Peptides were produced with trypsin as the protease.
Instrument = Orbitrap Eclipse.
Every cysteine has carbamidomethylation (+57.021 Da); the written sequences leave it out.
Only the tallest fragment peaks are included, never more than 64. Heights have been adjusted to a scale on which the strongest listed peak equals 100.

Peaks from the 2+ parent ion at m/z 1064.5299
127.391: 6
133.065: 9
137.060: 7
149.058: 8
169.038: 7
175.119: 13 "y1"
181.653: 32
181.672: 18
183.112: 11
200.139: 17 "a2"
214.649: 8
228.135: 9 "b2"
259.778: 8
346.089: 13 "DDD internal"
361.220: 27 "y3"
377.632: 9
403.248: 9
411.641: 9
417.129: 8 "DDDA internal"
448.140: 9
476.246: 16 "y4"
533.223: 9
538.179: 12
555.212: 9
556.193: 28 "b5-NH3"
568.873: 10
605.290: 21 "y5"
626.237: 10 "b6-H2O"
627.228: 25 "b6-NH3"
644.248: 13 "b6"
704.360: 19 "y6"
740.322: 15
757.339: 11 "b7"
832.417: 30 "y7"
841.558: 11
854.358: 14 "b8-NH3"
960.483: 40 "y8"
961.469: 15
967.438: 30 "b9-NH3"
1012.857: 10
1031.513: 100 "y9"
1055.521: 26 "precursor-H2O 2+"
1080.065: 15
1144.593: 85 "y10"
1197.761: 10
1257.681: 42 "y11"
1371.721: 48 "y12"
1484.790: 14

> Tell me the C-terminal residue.
Arginine, symbol R.

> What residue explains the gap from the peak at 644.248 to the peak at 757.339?
Observed difference: 113.091. Matching residue: leucine or isoleucine (L/I). Residue mass: 113.084.

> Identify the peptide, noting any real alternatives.
QVDDDALNLLAQQVEDSVR [very high]

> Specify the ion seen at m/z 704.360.
The identity of the m/z 704.360 peak is y6: the last 6 residues (VEDSVR), charge 1+.